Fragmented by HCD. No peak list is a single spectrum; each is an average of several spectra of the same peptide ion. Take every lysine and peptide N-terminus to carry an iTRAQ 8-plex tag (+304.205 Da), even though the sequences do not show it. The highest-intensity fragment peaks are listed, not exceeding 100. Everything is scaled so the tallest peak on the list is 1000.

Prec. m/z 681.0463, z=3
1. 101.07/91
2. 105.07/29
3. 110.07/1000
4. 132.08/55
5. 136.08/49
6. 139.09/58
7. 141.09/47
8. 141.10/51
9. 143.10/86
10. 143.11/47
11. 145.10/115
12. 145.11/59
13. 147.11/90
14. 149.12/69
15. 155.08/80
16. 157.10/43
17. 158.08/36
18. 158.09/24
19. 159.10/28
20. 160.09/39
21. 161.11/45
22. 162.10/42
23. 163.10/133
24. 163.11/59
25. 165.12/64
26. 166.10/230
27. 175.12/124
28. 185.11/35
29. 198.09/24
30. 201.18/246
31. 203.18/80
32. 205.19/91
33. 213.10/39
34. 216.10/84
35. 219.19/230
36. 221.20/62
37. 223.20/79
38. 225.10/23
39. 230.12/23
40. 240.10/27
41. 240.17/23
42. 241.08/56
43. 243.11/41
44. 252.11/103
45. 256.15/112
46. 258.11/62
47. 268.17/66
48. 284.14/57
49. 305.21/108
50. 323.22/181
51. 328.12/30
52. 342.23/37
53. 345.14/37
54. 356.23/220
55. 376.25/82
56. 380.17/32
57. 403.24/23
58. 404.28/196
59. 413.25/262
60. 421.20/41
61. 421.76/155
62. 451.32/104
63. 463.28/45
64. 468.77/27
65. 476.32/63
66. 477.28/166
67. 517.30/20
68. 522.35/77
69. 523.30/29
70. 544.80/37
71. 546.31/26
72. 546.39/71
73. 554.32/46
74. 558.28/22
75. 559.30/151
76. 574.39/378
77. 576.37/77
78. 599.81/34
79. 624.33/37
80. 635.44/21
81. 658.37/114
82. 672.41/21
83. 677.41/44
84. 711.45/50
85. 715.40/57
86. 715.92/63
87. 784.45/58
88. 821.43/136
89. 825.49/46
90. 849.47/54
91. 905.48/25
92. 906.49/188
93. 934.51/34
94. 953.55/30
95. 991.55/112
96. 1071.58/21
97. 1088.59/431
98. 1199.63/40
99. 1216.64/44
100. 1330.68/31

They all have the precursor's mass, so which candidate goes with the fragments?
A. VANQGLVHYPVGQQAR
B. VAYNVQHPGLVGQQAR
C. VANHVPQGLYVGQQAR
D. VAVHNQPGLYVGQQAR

The answer is D. The b and y ion matches total 4 for A, 5 for B, 11 for C and 19 for D.

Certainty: high
Fragment assignments: imm Q = 101.07 | imm H = 110.07 | imm Y = 136.08 | int(PG) = 155.08 | int(VG) = 157.10 | y1-NH3 = 158.09 | y1 = 175.12 | int(NQ) = 243.11 | int(HN) = 252.11 | int(PGL) = 268.17 | cleaved tag = 305.21 | b4++ = 356.23 | int(HNQ) = 380.17 | b1 = 404.28 | b5++ = 413.25 | b6-NH3++ = 468.77 | b6++ = 477.28 | b7-NH3++ = 517.30 | y10++ = 544.80 | a3 = 546.39 | b8++ = 554.32 | y5 = 559.30 | b3 = 574.39 | y6 = 658.37 | b4 = 711.45 | y7 = 821.43 | b5 = 825.49 | y8 = 934.51 | b6 = 953.55 | y9 = 991.55 | y10 = 1088.59 | y11-NH3 = 1199.63 | y11 = 1216.64 | y12 = 1330.68